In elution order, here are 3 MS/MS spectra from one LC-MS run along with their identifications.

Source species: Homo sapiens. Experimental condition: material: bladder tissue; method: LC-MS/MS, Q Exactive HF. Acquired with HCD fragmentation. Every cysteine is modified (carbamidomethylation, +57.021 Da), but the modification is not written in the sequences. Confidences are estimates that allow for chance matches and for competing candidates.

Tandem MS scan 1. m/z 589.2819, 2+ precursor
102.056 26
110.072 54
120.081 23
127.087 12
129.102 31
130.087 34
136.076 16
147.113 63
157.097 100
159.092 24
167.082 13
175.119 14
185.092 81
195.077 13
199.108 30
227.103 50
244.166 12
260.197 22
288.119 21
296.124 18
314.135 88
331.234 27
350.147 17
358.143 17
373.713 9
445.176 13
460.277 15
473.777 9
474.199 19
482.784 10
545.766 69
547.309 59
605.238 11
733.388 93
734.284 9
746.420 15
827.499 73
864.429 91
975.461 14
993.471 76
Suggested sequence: SPEMWSEAIK
How sure: 0.99
Calculated monoisotopic mass: 1176.5485 Da
Share of listed intensity explained: 79%
Order not fixed by the main ion series: none
Ions assigned: 157.10 a2 | 733.39 y6 | 864.43 y7 | 314.14 b3 | 185.09 b2 | 993.47 y8 | 545.77 y9^2 | 147.11 y1 | 547.31 y5 | 227.10 int PE | 130.09 y1-17 | 129.10 y1-18 | 199.11 int PE-28 | 331.23 y3 | 102.06 imm(E) | 159.09 imm(W) | 260.20 y2 | 288.12 int SEA | 474.20 int WSEA | 296.12 b3-18 | 358.14 int PEM | 460.28 y4 | 975.46 y8-18 | 445.18 b4 | 167.08 b2-18

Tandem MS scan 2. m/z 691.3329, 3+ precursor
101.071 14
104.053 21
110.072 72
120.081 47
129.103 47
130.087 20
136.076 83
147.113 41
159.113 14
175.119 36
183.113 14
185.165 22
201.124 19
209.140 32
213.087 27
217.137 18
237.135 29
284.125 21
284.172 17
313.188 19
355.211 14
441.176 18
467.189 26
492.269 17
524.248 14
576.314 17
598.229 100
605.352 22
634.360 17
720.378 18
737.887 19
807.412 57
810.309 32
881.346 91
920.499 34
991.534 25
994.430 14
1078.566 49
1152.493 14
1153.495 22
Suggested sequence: HVDDMPN(deam)ALSALSDLHAHK
How sure: 0.99
Calculated monoisotopic mass: 2070.9793 Da
Share of listed intensity explained: 74%
Order not fixed by the main ion series: H1-V2, P6-N7
Ions assigned: 598.23 b5 | 881.35 b8 | 110.07 imm(H) | 807.41 y7 | 1078.57 y10 | 129.10 y1-18 | 147.11 y1 | 920.50 y8 | 209.14 a2 | 810.31 b7 | 237.14 b2 | 213.09 int PN(deam) | 467.19 b4 | 991.53 y9 | 605.35 y5 | 104.05 imm(M) | 284.13 int PN(deam)A | 130.09 y1-17 | 201.12 int LS | 737.89 y14^2 | 720.38 y6 | 441.18 b8^2 | 492.27 y4 | 284.17 y2 | 994.43 b9 | 1152.49 b11 | 183.11 int LS-18 | 355.21 y3

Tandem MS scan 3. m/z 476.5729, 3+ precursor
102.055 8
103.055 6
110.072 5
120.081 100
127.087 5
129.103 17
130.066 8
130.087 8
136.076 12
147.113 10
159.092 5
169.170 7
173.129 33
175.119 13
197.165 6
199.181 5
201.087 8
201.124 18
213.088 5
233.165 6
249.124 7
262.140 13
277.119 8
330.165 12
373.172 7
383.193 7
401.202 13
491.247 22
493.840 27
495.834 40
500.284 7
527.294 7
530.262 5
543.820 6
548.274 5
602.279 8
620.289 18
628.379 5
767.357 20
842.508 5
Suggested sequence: SLEAFIFETQDK
How sure: 0.99
Calculated monoisotopic mass: 1426.6980 Da
Share of listed intensity explained: 66%
Order not fixed by the main ion series: S1-L2, T9-Q10
Ions assigned: 120.08 imm(F) | 173.13 a2 | 491.25 y4 | 767.36 y6 | 201.12 b2 | 620.29 y5 | 129.10 y1-18 | 401.20 b4 | 262.14 y2 | 330.17 b3 | 147.11 y1 | 602.28 y5-18 | 102.06 imm(E) | 130.09 y1-17 | 277.12 int FE | 201.09 int EA | 383.19 b4-18 | 249.12 int FE-28 | 373.17 y3-17 | 548.27 b5 | 530.26 b5-18